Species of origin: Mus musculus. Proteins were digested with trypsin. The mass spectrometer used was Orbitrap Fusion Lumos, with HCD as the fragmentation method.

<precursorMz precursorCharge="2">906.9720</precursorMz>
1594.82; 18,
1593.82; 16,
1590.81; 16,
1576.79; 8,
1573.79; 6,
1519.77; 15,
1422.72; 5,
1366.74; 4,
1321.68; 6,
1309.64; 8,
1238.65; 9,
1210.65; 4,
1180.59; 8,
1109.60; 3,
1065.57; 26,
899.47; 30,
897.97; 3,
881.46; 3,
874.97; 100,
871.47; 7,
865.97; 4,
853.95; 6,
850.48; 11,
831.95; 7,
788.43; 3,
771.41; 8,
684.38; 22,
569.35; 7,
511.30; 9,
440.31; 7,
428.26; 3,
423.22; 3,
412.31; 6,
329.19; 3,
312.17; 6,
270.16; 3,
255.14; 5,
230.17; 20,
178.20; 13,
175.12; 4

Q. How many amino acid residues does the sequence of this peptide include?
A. Residues: 14.

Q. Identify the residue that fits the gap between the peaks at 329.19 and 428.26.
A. Peak-to-peak difference 99.07; matches valine (V), residue mass 99.07.

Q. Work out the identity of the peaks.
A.
y1	175.12
y3	329.19
y4	428.26
b2	440.31
b3	569.35
b4	684.38
b5	771.41
b6	899.47
b8	1109.60
b9	1238.65
y2-NH3	255.14
y3-NH3	312.17
y5-CH4SO	511.30
y8-CH4SO	850.48
y10-CH4SO	1065.57
y11-CH4SO	1180.59
y12-CH4SO	1309.64
y13-CH4SO	1422.72
b6-H2O	881.46
b10-CH4SO	1321.68
a2	412.31
a6	871.47
a9	1210.65
parent-CH4SO 2+	874.97
parent-H2O 2+	897.97
cleaved tag	230.17

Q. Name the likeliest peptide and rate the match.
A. (tmt)-PLEDSQPLEM(ox)VGPR
Estimated probability: 99%